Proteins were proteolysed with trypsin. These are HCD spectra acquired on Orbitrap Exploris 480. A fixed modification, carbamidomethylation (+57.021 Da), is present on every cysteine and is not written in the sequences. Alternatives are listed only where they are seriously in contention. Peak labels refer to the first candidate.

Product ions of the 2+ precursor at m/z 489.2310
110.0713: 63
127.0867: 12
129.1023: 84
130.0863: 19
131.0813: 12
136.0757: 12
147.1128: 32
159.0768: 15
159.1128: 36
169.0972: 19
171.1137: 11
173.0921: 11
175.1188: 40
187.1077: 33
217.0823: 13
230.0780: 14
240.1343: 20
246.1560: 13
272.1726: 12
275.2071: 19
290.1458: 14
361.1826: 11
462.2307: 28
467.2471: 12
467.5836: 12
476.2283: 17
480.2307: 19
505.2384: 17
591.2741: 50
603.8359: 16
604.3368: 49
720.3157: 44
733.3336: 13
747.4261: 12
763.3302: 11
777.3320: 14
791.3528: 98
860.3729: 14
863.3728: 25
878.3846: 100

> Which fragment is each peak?
131.0813 int. SA-CO, 159.0768 int. SA, 159.1128 a2, 169.0972 b2-H2O, 173.0921 int. TA, 175.1188 y1, 187.1077 b2, 240.1343 b3-H2O, 290.1458 y2, 361.1826 y3, 462.2307 y4, 591.2741 y5, 720.3157 y6, 791.3528 y7, 860.3729 y8-H2O, 878.3846 y8

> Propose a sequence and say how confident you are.
1. VSAEETADR	99%

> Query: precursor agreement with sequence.
Expected m/z 489.2304; deviation +1.3 ppm.